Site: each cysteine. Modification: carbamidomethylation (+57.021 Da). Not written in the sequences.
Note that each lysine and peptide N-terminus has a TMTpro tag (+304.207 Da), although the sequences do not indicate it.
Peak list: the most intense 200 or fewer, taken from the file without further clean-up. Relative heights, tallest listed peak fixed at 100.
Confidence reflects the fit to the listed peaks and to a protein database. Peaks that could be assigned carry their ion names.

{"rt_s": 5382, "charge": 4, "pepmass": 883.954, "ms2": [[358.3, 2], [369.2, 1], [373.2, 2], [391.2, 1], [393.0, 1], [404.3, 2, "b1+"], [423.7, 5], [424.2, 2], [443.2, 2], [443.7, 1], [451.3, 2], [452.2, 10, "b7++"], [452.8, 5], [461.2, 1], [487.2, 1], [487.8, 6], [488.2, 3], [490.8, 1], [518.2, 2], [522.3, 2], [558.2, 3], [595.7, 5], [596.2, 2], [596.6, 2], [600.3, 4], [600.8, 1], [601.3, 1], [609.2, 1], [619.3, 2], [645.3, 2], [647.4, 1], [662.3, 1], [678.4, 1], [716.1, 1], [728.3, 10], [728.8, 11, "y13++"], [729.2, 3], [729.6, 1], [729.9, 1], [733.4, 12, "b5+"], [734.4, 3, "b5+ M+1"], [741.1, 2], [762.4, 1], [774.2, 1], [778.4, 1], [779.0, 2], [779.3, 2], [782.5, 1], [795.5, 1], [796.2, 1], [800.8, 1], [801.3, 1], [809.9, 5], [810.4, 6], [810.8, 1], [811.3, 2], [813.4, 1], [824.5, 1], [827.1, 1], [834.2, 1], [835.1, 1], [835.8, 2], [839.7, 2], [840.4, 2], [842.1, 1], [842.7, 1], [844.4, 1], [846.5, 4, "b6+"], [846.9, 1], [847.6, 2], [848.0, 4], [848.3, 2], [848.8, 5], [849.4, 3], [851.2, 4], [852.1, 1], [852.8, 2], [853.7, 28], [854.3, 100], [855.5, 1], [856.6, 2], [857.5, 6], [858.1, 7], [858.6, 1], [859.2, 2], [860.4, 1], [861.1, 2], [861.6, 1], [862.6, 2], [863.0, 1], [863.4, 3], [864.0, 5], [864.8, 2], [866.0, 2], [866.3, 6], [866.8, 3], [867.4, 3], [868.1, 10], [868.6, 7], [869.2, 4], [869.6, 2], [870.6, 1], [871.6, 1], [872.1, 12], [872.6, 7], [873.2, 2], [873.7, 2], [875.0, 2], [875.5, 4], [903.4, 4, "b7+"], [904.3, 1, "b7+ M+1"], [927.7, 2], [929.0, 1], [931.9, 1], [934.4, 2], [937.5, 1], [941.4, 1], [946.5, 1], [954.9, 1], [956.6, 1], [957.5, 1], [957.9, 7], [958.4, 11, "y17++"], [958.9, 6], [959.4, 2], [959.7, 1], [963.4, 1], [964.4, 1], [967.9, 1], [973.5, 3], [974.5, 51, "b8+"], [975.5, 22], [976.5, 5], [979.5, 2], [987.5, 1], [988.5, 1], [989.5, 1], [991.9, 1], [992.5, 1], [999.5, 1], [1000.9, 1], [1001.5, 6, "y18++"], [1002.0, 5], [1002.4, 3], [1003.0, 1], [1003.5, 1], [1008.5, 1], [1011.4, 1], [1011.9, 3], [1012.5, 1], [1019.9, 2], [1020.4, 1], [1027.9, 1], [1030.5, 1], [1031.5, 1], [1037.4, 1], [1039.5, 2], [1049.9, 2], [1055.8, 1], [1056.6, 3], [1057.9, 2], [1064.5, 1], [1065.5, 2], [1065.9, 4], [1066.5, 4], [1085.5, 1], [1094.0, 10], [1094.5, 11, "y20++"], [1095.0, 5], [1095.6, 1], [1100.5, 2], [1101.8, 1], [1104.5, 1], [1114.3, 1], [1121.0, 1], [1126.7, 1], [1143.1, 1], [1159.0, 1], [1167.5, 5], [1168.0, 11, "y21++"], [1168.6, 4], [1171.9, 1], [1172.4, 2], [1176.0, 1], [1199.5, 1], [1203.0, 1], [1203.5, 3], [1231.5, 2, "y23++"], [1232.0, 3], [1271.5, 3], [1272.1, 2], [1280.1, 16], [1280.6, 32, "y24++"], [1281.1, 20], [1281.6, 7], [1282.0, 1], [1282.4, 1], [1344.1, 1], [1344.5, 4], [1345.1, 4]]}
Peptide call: VGGTNLGAPGAFGQSPFSQPPAPPHQNTFPPR - confident
Mods: only the fixed ones | Calculated monoisotopic mass: 3531.7972 Da | Matched intensity: 22% | Bonds covered: 11 of 31 | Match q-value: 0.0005 | Protein match: Far upstream element-binding protein 3 (FUBP3, Q96I24) | Observed mass: 3531.787 Da

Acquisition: Organism of origin: Homo sapiens. Chemical proteomic (activity-based protein profiling) study of bicyclopyrrolidine acrylamide stereoprobes to find proteins they engage stereoselectively in human cancer cells, leading to a TRMT112 ligand that acts only in the METTL5 complex. These runs are fractions of one TMT multiplex from protein-directed ABPP in Ramos cells pretreated with non-alkyne competitors or DMSO and then with stereomatched alkyne probes. Conditions of this sample: strain: Ramos; material: cells; extract: streptavidin enrichment of probe-labelled proteins (protein-directed ABPP); method: TMT multiplex, MS3, Orbitrap; multiplexed conditions: DMSO or competitors FWG-1A, FWG-1B, FWG-2A, FWG-2B (50 µM, 3 h) followed by alkyne probes FWG-3A, FWG-3B, FWG-4A, FWG-4B (10 µM, 1 h); fraction: 10. Enzymatic digestion was performed using trypsin. Fragmentation technique: CID. Fragments were measured at unit resolution, so match them within 0.5 m/z.